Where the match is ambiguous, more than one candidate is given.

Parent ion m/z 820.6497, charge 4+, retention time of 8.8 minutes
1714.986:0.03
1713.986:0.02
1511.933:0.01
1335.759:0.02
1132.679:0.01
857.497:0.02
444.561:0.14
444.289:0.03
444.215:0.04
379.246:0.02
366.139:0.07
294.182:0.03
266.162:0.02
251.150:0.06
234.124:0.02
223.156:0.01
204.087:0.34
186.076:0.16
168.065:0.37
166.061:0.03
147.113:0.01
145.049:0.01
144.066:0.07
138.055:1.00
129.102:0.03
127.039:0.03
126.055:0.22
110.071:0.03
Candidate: unidentified
Neutral mass: 3278.570 Da

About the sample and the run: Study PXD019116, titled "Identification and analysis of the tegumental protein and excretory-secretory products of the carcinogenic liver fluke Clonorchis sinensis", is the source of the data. Organisms in this study: Rattus norvegicus and Clonorchis sinensis. The digesting enzyme was trypsin. Run on LTQ Orbitrap Elite.